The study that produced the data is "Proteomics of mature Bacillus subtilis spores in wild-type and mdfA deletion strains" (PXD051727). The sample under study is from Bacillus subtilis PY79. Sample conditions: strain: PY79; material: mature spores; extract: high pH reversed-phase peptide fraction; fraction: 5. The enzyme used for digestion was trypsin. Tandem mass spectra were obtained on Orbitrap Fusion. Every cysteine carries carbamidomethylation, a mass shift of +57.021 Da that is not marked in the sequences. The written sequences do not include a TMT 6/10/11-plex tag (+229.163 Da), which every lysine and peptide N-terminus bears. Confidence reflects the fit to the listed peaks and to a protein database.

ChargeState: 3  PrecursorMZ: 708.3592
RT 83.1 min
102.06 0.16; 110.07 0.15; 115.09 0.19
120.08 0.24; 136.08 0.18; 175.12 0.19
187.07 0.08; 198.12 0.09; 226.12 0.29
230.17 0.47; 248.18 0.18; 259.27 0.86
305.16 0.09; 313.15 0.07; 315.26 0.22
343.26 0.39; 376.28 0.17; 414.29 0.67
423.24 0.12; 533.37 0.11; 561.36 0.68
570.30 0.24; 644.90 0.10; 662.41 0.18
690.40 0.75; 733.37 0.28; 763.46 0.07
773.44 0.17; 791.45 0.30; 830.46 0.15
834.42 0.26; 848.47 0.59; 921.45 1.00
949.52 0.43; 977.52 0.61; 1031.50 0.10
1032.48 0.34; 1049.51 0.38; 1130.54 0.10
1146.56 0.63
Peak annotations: 175.12 [y1], 423.24 [y3], 570.30 [y4], 733.37 [y5], 834.42 [y6], 921.45 [y7], 1049.51 [y8], 1146.56 [y9], 343.26 [b1], 414.29 [b2], 561.36 [b3], 690.40 [b4], 791.45 [b5], 848.47 [b6], 977.52 [b7], 305.16 [y2-NH3], 1031.50 [y8-H2O], 1032.48 [y8-NH3], 773.44 [b5-H2O], 830.46 [b6-H2O], 315.26 [a1], 533.37 [a3], 662.41 [a4], 763.46 [a5], 949.52 [a7], 187.07 [int(GE)], 198.12 [int(PQ-CO)], 226.12 [int(PQ)], 313.15 [int(PQS)], 102.06 [imm E], 120.08 [imm F], 136.08 [imm Y], 230.17 [intact tag]
Sequence: IAFETGEPQSTYFTFR - 99%
Share of listed intensity explained: 86%
Backbone bonds with an ion: 14 of 15
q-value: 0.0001
From protein: L-cystine-binding protein TcyA (tcyA, P42199)
Organism: Bacillus subtilis
Order taken from the database: T14-F15